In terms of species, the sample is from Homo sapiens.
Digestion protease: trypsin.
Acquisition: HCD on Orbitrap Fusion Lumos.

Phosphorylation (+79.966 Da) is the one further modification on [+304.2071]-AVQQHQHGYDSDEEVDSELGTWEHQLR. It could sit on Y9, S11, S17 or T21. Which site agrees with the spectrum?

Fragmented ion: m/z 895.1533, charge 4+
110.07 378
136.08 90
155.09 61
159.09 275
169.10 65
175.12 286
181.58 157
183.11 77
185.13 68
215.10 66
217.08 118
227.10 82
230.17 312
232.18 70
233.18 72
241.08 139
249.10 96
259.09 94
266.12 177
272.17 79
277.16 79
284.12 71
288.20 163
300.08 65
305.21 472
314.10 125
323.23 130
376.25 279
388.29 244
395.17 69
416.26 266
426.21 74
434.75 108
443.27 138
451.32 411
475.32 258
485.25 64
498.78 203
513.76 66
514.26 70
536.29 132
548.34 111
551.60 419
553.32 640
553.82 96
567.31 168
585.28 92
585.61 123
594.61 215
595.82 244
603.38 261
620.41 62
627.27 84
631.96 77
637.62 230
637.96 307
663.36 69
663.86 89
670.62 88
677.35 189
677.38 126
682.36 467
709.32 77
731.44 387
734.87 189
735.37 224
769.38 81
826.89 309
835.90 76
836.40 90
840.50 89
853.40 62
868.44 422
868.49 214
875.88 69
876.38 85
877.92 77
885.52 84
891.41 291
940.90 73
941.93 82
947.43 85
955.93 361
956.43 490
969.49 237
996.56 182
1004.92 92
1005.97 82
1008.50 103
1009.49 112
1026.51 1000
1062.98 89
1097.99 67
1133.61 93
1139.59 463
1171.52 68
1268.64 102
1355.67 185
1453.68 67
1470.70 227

The modification is placed on S11, which gives [+304.2071]-AVQQHQHGYDS[+79.9663]DEEVDSELGTWEHQLR. Compatible with b9²⁺ at 677.35 and b10²⁺ at 734.87: S11. Not compatible: Y9. The evidence from b14²⁺ at 1004.92, y11 at 1355.67 and y12 at 1470.70 fits S11 and not S17. ion(s): y7 at 969.49, y8 at 1026.51 and y9 at 1139.59 | fits: S11 | does not fit: T21.

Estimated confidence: 0.99
Peak identities: 175.12 = y1 | 288.20 = y2 | 416.26 = y3 | 553.32 = y4 | 277.16 = y4²⁺ | 682.36 = y5 | 868.44 = y6 | 969.49 = y7 | 485.25 = y7²⁺ | 1026.51 = y8 | 513.76 = y8²⁺ | 1139.59 = y9 | 1268.64 = y10 | 1355.67 = y11 | 1470.70 = y12 | 376.25 = b1 | 475.32 = b2 | 603.38 = b3 | 731.44 = b4 | 868.49 = b5 | 434.75 = b5²⁺ | 996.56 = b6 | 498.78 = b6²⁺ | 1133.61 = b7 | 567.31 = b7²⁺ | 595.82 = b8²⁺ | 677.35 = b9²⁺ | 734.87 = b10²⁺ | 875.88 = b12²⁺ | 627.27 = b13³⁺ | 1004.92 = b14²⁺ | 536.29 = y4-NH3 | 426.21 = y6-NH3²⁺ | 1008.50 = y8-H2O | 1009.49 = y8-NH3 | 769.38 = b11-H3PO4²⁺ | 826.89 = b12-H3PO4²⁺ | 891.41 = b13-H3PO4²⁺ | 955.93 = b14-H3PO4²⁺ | 1062.98 = b16-H3PO4²⁺ | 840.50 = a5 | 215.10 = VD internal | 217.08 = SE internal | 241.08 = EE-H2O internal | 259.09 = EE internal | 266.12 = QH internal | 395.17 = EHQ internal | 110.07 = Imm-H | 136.08 = Imm-Y | 159.09 = Imm-W | 305.21 = tag ion | 514.26 = y8²⁺ 13C | 735.37 = b10²⁺ 13C | 876.38 = b12²⁺ 13C | 956.43 = b14-H3PO4²⁺ 13C